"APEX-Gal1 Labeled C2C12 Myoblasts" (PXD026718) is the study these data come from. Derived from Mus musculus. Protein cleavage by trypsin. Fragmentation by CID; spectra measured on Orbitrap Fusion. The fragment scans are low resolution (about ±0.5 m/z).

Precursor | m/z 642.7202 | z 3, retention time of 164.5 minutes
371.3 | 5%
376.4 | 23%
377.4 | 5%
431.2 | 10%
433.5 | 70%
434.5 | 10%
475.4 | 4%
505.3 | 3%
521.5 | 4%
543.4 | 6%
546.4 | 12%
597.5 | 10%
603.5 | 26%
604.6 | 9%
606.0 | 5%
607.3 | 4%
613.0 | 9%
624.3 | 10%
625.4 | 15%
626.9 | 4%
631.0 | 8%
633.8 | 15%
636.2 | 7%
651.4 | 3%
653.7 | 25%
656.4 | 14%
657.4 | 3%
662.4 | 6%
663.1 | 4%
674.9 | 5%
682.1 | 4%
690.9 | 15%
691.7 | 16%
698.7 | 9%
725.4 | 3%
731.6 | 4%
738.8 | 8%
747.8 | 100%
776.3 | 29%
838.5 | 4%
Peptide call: AITQELPSLLGSIGLGK[TMT6plex] (prob. 0.90)
Mass error: -0.6 ppm
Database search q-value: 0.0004
Source protein: Sarcalumenin (Srl, Q7TQ48)
Species: Mus musculus
Measured neutral mass: 1925.139 Da
Order not shown by the fragments: A1-E5, P7-S12
Marked peaks: 747.8: b15++, 433.5: y2, 776.3: b16++, 603.5: y4, 376.4: y1, 690.9: b14++, 656.4: b6, 546.4: y3, 434.5: y2 isotope, 698.7: y5-H2O, 604.6: y4 isotope, 636.2: y11++, 543.4: b5, 606.0: b12++, 377.4: y1 isotope, 682.1: b14-H2O++, 657.4: b6 isotope